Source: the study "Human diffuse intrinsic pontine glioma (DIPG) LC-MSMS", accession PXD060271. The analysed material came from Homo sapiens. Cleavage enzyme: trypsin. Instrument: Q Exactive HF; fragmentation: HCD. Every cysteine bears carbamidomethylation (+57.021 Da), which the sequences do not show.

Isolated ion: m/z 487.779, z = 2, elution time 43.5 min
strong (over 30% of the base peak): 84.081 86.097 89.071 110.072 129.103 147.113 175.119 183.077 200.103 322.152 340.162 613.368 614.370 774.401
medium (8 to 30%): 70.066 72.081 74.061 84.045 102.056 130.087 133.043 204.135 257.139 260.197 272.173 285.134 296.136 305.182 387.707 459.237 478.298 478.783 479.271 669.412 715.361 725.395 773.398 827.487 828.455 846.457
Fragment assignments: 147.11 = y1+; 260.20 = y2+; 846.46 = y8+; 715.36 = b7+; 828.46 = b8+; 129.10 = y1-H2O+; 130.09 = y1-NH3+; 479.27 = prec-NH3++; 74.06 = imm(T); 84.05 = imm(E-H2O); 84.08 = imm(K-NH3); 86.10 = imm(L/I); 102.06 = imm(E)
Interpretation: KGTEDALLK (prob. 90%)
Bonds covered: 3 of 8
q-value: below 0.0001
Protein: Serum response factor-binding protein 1 (SRFBP1, Q8NEF9)
Species: Homo sapiens
Observed mass: 973.543 Da